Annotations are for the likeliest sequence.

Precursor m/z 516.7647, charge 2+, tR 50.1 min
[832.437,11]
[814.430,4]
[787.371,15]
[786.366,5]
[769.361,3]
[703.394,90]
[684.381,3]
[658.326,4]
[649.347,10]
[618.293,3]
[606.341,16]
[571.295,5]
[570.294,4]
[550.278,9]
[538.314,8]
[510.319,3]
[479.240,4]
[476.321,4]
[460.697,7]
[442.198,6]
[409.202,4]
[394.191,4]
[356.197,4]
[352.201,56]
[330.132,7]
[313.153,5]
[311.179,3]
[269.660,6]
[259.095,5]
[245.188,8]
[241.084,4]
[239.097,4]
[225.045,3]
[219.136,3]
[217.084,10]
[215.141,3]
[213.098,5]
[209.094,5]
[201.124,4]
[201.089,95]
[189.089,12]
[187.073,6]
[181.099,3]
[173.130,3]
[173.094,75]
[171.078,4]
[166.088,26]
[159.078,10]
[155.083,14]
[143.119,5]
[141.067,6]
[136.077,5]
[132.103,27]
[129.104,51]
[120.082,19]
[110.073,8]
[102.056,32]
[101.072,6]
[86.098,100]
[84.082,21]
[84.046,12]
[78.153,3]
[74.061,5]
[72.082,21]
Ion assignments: y1 = 166.09, y6 = 606.34, y7 = 703.39, y7^2 = 352.20, y8 = 832.44, b2 = 201.09, b3 = 330.13, y8-18 = 814.43, a2 = 173.09, PG internal = 155.08, EE-18 internal = 241.08, EE internal = 259.10, PGGRAV internal = 538.31, V immonium = 72.08, E-18 immonium = 84.05, E immonium = 102.06, F immonium = 120.08
ID: AEEPGGRAVF (good, 90%)
Elemental formula: C45H69N13O15; Monoisotopic mass: 1031.5036 Da; Protein: Storkhead-box protein 1 (STOX1, Q6ZVD7); Measured neutral mass: 1031.515 Da; Residues the ladder does not order: A1-E2, G5-V9

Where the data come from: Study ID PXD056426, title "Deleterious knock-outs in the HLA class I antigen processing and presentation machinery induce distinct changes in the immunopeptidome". Material from Homo sapiens was analysed. Sample conditions: strain: HAP1; material: cultured cells; extract: HLA class I immunopeptides (W6/32 immunoprecipitation). The analysis was done without digesting the sample with a protease. Mass spectrometer: Q Exactive HF. Fragmentation method: HCD.